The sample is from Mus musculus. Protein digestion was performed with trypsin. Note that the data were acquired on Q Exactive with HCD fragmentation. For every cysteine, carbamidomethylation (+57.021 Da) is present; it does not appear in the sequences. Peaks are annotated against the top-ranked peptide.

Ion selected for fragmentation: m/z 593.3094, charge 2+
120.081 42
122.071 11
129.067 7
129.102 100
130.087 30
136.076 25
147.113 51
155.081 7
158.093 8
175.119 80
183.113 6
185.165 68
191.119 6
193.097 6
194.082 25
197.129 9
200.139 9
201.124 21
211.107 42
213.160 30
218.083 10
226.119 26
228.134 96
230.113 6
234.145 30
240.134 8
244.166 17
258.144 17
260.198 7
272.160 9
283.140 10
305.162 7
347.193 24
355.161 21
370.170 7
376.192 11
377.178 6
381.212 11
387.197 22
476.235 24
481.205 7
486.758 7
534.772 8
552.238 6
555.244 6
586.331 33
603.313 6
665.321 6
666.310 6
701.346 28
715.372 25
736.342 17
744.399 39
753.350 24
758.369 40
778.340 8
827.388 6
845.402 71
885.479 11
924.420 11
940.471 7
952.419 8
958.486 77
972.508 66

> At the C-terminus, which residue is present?
Lysine, written K.

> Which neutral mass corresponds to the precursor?
(m/z − 1.00728) × 2 = 1184.604 Da.

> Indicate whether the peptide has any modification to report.
Nope.

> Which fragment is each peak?
129.102 = y1-H2O; 130.087 = y1-NH3; 147.113 = y1; 200.139 = a2; 211.107 = b2-NH3; 228.134 = b2; 258.144 = y2-H2O; 283.140 = internal GPQ; 347.193 = y3; 355.161 = internal PQE; 370.170 = internal SGPQ; 476.235 = y4; 534.772 = y10-H2O 2+; 555.244 = internal PQEAE; 701.346 = y6; 758.369 = y7; 827.388 = y8-H2O; 845.402 = y8; 940.471 = y9-H2O; 958.486 = y9

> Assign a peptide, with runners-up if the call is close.
* VQLSGPQEAEK - 99%

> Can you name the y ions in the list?
y1, y3, y4, y6, y7, y8 and y9.

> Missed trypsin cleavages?
None were missed.